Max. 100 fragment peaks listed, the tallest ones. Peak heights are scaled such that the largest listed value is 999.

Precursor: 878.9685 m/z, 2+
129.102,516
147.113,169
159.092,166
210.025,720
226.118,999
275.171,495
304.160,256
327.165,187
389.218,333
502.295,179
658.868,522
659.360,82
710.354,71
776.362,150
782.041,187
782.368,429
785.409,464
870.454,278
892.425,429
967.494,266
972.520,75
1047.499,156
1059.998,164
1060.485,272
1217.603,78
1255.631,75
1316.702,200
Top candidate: TRAELVDGQWVINGAK
Confidence: probable
Molecular formula: C77H125N23O24 | Protein match: 3-sulfinopropanoyl-CoA desulfinase (PP_3492, Q88H69) | Position in protein: 140-155 | Organism: Pseudomonas putida | Neutral mass: 1755.922 Da
Ions assigned: y1-H2O (129.102) | y3 (275.171) | b7 (785.409) | y4 (389.218) | parent-NH3^2+ (870.454) | y5 (502.295) | y1 (147.113) | imm(W) (159.092) | y9 (972.520) | b11 (1255.631)

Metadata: Biological source: Pseudomonas putida KT2440. The sample: strain: PaW85 (KT2440 isogenic); material: whole cells; genotype: truA deletion; medium: M9 glucose + casamino acids; time: mid-log phase. The digesting enzyme was trypsin. The instrument was LTQ Orbitrap XL.